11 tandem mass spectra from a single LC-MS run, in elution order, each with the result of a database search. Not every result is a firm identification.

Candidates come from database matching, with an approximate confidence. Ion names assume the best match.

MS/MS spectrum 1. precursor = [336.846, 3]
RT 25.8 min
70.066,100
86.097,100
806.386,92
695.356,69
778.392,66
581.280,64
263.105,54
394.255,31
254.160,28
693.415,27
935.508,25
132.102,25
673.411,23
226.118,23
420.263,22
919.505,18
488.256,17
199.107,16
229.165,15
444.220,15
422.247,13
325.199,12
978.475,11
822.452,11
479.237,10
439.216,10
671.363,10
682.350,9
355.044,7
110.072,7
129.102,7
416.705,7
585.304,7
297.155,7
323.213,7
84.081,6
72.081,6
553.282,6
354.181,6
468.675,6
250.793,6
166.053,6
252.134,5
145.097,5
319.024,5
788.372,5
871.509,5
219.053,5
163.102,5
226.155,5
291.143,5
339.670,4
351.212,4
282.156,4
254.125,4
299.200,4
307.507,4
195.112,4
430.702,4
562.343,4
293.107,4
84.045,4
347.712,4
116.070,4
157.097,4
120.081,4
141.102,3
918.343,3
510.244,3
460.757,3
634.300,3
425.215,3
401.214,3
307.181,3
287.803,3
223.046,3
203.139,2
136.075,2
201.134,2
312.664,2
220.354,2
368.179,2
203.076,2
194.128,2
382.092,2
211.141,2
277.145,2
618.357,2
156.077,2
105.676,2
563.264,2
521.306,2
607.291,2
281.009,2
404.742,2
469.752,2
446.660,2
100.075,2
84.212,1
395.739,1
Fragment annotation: y1 (132.102); y2 (203.139); b4 (444.220); b5 (581.280); b5²⁺ (291.143); b6²⁺ (339.670); b7 (806.386); b8²⁺ (439.216); b5-H2O (563.264); b7-H2O (788.372); b8-NH3²⁺ (430.702); a2 (145.097); a5 (553.282); a7 (778.392); internal PQA (297.155); internal TDRH (510.244); imm P (70.066); imm Q-NH3 (84.045); imm L/I (86.097); imm H (110.072)
Proposed sequence: ATDRHPQAL
How sure: good, 95%
Backbone bonds with an ion: 5 of 8
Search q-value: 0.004
Protein's organism: Homo sapiens
Another precursor seems to contribute: APRPPPKPM(ox), charge 3, m/z 336.19; its peaks: y1 (166.053); y2 (263.105); b3 (325.199); y4 (488.256); y5 (585.304); y8 (935.508)

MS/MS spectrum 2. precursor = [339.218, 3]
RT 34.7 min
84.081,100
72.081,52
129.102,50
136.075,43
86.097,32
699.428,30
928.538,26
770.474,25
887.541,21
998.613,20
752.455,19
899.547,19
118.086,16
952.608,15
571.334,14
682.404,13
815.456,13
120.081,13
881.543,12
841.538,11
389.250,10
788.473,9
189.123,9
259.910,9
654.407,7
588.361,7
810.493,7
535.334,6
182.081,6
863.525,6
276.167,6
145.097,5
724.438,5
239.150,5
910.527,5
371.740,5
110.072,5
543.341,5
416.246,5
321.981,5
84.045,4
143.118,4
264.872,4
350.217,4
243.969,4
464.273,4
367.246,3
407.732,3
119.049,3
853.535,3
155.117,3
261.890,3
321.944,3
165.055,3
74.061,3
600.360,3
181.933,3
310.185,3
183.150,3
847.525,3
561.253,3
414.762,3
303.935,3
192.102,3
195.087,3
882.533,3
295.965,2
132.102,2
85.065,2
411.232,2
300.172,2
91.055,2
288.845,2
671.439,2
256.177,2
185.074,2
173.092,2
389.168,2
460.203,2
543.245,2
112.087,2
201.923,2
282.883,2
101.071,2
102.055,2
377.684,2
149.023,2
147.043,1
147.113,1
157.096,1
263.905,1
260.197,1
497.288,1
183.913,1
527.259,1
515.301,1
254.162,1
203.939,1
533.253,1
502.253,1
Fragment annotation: y1 (118.086); y2 (189.123); y5 (535.334); y7 (788.473); y8 (887.541); b6 (699.428); b6²⁺ (350.217); b3-NH3 (367.246); b6-NH3 (682.404); b7-NH3 (810.493); b8-NH3 (881.543); imm V (72.081); imm K-NH3 (84.081); imm R-NH3 (112.087); imm F (120.081)
Proposed sequence: KVRPAFKAV
How sure: firm, 99%
Backbone bonds with an ion: 6 of 8
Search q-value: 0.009
Protein's organism: Homo sapiens

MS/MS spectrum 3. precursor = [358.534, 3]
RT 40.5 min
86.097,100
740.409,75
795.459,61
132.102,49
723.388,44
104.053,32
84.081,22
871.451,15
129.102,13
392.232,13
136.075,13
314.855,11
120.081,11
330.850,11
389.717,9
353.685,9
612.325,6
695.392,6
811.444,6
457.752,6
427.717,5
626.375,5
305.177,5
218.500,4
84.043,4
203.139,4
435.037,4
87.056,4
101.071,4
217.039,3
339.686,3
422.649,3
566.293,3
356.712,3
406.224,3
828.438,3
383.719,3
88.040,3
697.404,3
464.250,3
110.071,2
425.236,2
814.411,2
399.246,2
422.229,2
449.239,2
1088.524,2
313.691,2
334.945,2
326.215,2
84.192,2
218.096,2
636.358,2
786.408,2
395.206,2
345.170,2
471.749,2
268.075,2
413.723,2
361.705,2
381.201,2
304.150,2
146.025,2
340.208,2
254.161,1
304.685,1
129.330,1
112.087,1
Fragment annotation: y1 (132.102); y2 (203.139); b3 (399.246); b5 (626.375); b5²⁺ (313.691); b6 (740.409); b7 (871.451); b8²⁺ (471.749); y7-NH3 (814.411); b5-H2O²⁺ (304.685); b5-NH3²⁺ (305.177); b6-NH3 (723.388); b6-H2O²⁺ (361.705); b7-NH3²⁺ (427.717); imm Q-NH3 (84.043); imm K-NH3 (84.081); imm L/I (86.097); imm N (87.056); imm Q (101.071); imm M (104.053); imm R-NH3 (112.087)
Proposed sequence: KNRVQNMAL
How sure: good, 95%
Backbone bonds with an ion: 5 of 8
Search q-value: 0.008
Protein's organism: Homo sapiens

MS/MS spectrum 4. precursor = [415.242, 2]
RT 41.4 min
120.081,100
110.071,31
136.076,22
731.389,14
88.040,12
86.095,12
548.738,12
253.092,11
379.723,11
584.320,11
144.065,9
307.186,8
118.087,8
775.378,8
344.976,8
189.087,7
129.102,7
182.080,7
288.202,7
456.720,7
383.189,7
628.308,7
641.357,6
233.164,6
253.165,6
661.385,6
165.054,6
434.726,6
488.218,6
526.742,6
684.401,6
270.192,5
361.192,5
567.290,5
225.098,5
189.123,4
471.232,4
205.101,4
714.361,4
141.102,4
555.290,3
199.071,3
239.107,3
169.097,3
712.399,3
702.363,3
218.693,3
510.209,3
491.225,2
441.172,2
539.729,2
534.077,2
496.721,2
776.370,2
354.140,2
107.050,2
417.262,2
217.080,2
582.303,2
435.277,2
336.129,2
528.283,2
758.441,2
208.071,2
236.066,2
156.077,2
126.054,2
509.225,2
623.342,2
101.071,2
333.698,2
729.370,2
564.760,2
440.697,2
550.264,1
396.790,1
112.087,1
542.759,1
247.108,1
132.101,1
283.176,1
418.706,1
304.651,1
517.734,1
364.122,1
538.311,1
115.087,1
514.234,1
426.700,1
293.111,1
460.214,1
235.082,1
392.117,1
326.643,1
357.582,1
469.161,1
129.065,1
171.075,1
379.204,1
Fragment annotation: y1 (118.087); y2 (189.123); y7 (661.385); y8 (758.441); y8²⁺ (379.723); b2 (169.097); b6 (528.283); b7 (641.357); b8 (712.399); b7-H2O (623.342); a2 (141.102); a8 (684.401); imm L/I (86.095)
Proposed sequence: APGKSSIAV
How sure: good, 90%
Backbone bonds with an ion: 5 of 8
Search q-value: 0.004
Protein's organism: Homo sapiens

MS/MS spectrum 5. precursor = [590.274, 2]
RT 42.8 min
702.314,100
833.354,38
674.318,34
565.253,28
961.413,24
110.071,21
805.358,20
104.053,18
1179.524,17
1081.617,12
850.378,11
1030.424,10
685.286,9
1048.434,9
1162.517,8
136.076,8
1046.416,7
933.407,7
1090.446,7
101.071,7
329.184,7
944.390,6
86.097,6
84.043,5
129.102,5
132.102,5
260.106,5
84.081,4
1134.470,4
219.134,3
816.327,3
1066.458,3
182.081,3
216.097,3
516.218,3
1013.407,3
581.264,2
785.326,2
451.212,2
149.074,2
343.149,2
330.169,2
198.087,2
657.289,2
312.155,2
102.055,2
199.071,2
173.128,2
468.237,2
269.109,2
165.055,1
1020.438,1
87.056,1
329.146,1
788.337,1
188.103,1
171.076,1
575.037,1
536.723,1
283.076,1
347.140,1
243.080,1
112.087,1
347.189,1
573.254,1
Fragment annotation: y1 (132.102); y2 (219.134); y3 (347.189); b3 (451.212); b4 (565.253); b5 (702.314); b6 (833.354); b7 (961.413); y3-H2O (329.184); y3-NH3 (330.169); b5-NH3 (685.286); b5-NH3²⁺ (343.149); b6-NH3 (816.327); b7-NH3 (944.390); b8-H2O (1030.424); b8-NH3²⁺ (516.218); a5 (674.318); a6 (805.358); parent-H2O²⁺ (581.264); internal QS-CO (188.103); internal QS-H2O (198.087); internal QS (216.097); internal MQ (260.106); internal HM (269.109); internal MQS (347.140); imm L/I (86.097); imm N (87.056); imm Q (101.071); imm M (104.053); imm H (110.071); imm R-NH3 (112.087); imm Y (136.076)
Proposed sequence: RYMNHMQSL
How sure: firm, 99%
Backbone bonds with an ion: 6 of 8
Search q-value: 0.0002
Protein's organism: Homo sapiens

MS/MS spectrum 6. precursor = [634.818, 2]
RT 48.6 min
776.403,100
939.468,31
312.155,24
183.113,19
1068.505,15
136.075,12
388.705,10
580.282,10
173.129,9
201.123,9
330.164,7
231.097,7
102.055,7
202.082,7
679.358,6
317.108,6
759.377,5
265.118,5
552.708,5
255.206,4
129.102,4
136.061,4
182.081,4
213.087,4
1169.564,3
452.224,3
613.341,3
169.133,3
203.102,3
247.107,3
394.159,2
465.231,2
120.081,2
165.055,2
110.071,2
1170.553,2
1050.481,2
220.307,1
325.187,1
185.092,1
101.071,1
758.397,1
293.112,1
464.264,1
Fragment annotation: y1 (182.081); y3 (452.224); y4 (580.282); y5 (679.358); y6 (776.403); y6²⁺ (388.705); y7 (939.468); y8 (1068.505); y9 (1169.564); b2 (201.123); b3 (330.164); y6-NH3 (759.377); b2-H2O (183.113); b3-H2O (312.155); a2 (173.129); internal TE-CO (203.102); internal TE-H2O (213.087); internal TE (231.097); internal EY-CO (265.118); internal EY (293.112); internal PVQ (325.187); internal TEY (394.159); imm Q (101.071); imm E (102.055); imm Y (136.075)
Proposed sequence: VTEYPVQRNY
How sure: firm, 99%
Backbone bonds with an ion: 8 of 9
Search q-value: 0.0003
Protein's organism: Homo sapiens

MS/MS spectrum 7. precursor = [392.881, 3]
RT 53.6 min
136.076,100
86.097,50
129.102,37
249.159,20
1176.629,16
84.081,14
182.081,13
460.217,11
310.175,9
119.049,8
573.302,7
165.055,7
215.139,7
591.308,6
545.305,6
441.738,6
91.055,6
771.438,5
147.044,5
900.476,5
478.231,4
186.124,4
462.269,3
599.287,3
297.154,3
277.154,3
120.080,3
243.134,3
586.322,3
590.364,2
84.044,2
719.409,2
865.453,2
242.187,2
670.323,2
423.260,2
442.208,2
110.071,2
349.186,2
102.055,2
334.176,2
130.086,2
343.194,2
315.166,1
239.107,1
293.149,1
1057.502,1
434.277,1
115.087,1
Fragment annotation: y1 (182.081); y2 (310.175); y3 (423.260); y4 (586.322); y6 (771.438); y7 (900.476); b2 (277.154); b5 (591.308); y2-NH3 (293.149); y7-H2O²⁺ (441.738); b5-H2O (573.302); a2 (249.159); parent (1176.629); internal GK (186.124); internal IE-CO (215.139); internal IK (242.187); internal IE (243.134); internal EGK-H2O (297.154); internal EGK (315.166); internal GKY (349.186); internal GKYI (462.269); internal EGKY (478.231); imm E-H2O (84.044); imm K-NH3 (84.081); imm L/I (86.097); imm E (102.055); imm Y (136.076)
Proposed sequence: YIEGKYIKY
How sure: firm, 99%
Backbone bonds with an ion: 6 of 8
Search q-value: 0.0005
Protein's organism: Homo sapiens

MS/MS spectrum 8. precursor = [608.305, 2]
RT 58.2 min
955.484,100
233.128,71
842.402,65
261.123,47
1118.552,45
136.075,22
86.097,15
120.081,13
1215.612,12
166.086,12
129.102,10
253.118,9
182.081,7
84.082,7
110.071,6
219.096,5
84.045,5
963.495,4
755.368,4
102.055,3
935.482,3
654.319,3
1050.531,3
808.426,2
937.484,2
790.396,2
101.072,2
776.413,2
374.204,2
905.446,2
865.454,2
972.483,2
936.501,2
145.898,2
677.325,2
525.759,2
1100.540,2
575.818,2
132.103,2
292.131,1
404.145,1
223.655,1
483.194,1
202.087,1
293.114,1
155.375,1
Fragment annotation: y1 (166.086); y2 (253.118); y6 (654.319); y7 (755.368); y8 (842.402); y9 (955.484); y10 (1118.552); b2 (261.123); b3 (374.204); b9 (963.495); b10 (1050.531); b10²⁺ (525.759); y9-H2O (937.484); y10-H2O (1100.540); a2 (233.128); imm L/I (86.097); imm F (120.081); imm Y (136.075)
Proposed sequence: PYISTRSSASF
How sure: firm, 99%
Backbone bonds with an ion: 7 of 10
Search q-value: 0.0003
Protein's organism: Homo sapiens

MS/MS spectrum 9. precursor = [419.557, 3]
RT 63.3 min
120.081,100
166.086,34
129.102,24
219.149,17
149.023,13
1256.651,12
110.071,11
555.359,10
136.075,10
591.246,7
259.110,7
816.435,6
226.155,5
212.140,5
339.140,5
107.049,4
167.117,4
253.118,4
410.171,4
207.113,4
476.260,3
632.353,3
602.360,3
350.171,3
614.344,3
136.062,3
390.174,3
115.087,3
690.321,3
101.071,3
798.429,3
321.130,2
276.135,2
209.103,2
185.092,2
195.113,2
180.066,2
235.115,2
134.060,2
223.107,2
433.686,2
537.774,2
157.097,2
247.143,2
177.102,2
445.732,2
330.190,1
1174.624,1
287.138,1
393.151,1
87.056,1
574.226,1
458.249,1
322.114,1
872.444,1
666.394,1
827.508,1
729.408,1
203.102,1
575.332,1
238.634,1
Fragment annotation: y1 (166.086); y2 (253.118); y3 (350.171); b2 (276.135); b2-CH4SO (212.140); b2-NH3 (259.110); b7-NH3²⁺ (445.732); b9-NH3²⁺ (537.774); parent (1256.651); internal PS-CO (157.097); internal PS (185.092); internal PK (226.155); internal PKFKMP (729.408); imm F (120.081)
Proposed sequence: KM(ox)PKFKMPSF
How sure: fair, 70%
Not ruled out: KMPKFKM(ox)PSF (speculative, 15%)
The doubt is over which residue is modified.
Protein's organism: Homo sapiens

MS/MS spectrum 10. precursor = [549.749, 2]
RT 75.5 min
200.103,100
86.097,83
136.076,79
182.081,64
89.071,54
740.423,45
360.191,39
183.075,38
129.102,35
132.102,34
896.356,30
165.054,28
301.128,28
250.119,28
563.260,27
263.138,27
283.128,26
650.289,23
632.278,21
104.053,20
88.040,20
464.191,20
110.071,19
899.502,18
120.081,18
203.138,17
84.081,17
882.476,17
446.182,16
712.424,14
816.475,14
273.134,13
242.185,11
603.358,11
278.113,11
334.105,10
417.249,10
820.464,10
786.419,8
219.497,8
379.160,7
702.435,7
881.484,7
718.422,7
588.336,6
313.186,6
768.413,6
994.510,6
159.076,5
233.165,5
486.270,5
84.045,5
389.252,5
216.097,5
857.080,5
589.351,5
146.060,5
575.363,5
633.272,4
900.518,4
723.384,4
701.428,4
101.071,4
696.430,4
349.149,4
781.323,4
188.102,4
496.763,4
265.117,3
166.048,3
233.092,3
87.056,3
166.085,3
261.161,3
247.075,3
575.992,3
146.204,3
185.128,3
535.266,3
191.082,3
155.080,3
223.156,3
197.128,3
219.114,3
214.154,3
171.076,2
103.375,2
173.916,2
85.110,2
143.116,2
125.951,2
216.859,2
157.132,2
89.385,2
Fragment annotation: y1 (132.102); y2 (203.138); b2 (301.128); b3 (464.191); b4 (563.260); b5 (650.289); b6 (781.323); b7 (896.356); y2-H2O (185.128); b3-H2O (446.182); b5-H2O (632.278); a2 (273.134); a4 (535.266); internal SMD (334.105); imm L/I (86.097); imm D (88.040); imm M (104.053); imm H (110.071); imm Y (136.076)
Proposed sequence: HYYVSMDAL
How sure: firm, 99%
Backbone bonds with an ion: 7 of 8
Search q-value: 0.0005
Protein's organism: Homo sapiens

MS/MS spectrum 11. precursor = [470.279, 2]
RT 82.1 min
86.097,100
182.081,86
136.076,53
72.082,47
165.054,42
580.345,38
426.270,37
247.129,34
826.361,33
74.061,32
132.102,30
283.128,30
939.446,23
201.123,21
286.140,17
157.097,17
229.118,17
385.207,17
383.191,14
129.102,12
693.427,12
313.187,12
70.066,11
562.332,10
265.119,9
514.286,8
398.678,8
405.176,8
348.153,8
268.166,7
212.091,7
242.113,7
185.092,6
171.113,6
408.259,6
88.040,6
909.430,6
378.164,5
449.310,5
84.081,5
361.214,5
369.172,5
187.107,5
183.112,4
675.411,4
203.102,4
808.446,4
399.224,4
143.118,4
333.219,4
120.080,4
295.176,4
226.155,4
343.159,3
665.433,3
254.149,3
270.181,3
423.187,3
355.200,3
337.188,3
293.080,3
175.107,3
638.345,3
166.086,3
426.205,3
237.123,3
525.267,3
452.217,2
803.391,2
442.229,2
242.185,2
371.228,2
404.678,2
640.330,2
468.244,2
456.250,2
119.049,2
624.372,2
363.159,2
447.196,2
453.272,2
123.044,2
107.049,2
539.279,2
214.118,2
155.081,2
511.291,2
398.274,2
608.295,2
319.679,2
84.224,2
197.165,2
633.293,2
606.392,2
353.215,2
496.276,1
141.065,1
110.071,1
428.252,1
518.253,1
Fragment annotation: y1 (132.102); y2 (247.129); y5 (514.286); b2 (185.092); b3 (313.187); b4 (426.270); b6 (580.345); b7 (693.427); b8 (808.446); y2-H2O (229.118); y4-H2O (399.224); y5-H2O (496.276); b3-H2O (295.176); b4-H2O (408.259); b6-H2O (562.332); b7-H2O (675.411); a2 (157.097); a4 (398.274); a7 (665.433); internal IPG (268.166); internal GID (286.140); internal PGID (383.191); internal PKIPGI (606.392); imm P (70.066); imm K-NH3 (84.081); imm L/I (86.097); imm D (88.040)
Proposed sequence: SPKIPGIDL
How sure: firm, 99%
Backbone bonds with an ion: 6 of 8
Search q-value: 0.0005
Protein's organism: Homo sapiens

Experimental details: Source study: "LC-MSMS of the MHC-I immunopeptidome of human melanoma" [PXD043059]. The biological source of the sample is Homo sapiens. Conditions of this sample: extract: MHC class I immunoprecipitated peptides. The peptides were not produced by a protease digestion step. These spectra were measured on orbitrap.